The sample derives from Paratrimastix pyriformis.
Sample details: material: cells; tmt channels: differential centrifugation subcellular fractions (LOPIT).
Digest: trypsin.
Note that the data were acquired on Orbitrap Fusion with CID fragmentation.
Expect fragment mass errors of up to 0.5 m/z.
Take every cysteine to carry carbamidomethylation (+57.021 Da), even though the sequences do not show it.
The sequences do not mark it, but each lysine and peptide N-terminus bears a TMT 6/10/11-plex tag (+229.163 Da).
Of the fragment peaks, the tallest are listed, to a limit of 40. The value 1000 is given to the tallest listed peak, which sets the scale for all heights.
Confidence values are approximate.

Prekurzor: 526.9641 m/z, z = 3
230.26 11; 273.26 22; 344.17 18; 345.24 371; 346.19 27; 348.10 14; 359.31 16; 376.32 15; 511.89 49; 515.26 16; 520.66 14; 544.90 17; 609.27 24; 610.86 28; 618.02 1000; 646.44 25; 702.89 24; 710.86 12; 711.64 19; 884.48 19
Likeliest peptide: DPPRPEVAEALR
Reliability: very strong
Modified residues: only the fixed ones; Calculated monoisotopic mass: 1577.8728 Da; Mass error: -1.5 ppm; Intensity explained: 87%; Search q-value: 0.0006; From protein: Ion-transporting P-type ATPase (PAPYR_1106, A0ABQ8UTK7); Taxon: Paratrimastix pyriformis
What each peak is: 345.24 (b1), 511.89 (y9-H2O^2), 610.86 (b9^2), 618.02 (y11^2), 646.44 (b10^2), 702.89 (b11^2), 884.48 (y8)